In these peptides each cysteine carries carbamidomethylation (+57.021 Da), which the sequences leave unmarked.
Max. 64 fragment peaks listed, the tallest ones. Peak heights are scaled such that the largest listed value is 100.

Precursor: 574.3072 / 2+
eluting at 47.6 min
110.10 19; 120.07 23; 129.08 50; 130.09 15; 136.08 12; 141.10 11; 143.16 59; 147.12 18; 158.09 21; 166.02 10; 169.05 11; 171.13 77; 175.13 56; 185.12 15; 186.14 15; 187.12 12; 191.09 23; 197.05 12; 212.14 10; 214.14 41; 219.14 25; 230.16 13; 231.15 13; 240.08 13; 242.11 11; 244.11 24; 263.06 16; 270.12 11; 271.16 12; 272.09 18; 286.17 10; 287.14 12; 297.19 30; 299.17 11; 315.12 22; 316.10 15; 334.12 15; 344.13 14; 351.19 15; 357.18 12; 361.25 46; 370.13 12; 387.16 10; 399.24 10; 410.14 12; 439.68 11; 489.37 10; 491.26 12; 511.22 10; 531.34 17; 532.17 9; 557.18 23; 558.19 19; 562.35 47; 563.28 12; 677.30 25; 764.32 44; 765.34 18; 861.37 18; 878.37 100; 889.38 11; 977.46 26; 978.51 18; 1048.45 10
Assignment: VAVNSDASTKR, high, 99%
PTMs: none | Matched intensity: 45% | Backbone bonds with an ion: 8 of 10 | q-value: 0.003 | Termini: one end was not made by the enzyme | Order not fixed by the main ion series: S8-K10
Matched peaks: 143.16 is a2 | 158.09 is y1-NH3 | 171.13 is b2 | 175.13 is y1 | 242.11 is a3 | 270.12 is b3 | 286.17 is y2-NH3 | 387.16 is y3-NH3 | 439.68 is y8++ | 489.37 is y9++ | 491.26 is y4 | 562.35 is y5 | 563.28 is y5 13C | 677.30 is y6 | 764.32 is y7 | 765.34 is y7 13C | 861.37 is y8-NH3 | 878.37 is y8 | 977.46 is y9 | 978.51 is y9 13C | 1048.45 is y10

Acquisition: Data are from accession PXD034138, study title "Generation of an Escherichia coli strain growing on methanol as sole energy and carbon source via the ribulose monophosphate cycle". Species sampled: Escherichia coli. Sample details: material: cells. Protein digestion was performed with trypsin. Acquired on Orbitrap Fusion Lumos. Fragment masses are of low resolution, good to about 0.5 m/z.